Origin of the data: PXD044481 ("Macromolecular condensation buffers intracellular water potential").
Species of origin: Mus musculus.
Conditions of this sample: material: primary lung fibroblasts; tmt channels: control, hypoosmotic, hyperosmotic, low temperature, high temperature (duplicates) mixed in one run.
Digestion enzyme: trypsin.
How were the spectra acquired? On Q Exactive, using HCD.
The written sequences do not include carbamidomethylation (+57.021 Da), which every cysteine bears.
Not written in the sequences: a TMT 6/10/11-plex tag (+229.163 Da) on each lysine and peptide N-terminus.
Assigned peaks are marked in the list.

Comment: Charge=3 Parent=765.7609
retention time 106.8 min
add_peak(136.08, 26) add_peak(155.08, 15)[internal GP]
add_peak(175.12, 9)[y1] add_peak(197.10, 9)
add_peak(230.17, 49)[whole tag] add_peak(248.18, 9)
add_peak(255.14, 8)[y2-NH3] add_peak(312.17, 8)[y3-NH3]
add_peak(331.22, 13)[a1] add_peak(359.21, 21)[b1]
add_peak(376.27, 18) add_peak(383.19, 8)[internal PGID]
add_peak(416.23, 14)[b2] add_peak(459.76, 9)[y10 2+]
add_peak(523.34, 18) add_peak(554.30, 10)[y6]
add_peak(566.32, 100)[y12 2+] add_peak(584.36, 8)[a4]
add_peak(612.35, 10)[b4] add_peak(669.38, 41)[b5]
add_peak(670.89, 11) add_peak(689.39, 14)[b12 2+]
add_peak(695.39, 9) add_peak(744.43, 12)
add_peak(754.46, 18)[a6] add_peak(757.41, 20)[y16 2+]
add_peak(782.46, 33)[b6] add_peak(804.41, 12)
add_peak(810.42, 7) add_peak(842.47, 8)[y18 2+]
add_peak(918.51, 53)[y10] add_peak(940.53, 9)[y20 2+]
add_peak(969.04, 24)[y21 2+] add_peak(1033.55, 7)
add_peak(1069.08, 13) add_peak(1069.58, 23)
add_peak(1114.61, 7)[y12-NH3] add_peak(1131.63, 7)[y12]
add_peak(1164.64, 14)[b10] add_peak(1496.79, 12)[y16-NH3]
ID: EGPVGLPGIDGRPGPIGPAGPR
Assignment confidence: 0.90
Modified residues: only the fixed ones; Calculated monoisotopic mass: 2294.2698 Da; Share of listed intensity explained: 76%; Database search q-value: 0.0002; Source protein: Collagen alpha-2(I) chain (Col1a2, Q01149); Protein positions: 471-492; Measured neutral mass: 2294.261 Da; Order taken from the database: P3-V4, P7-D10, G11-R12, P13-I16, G17-P21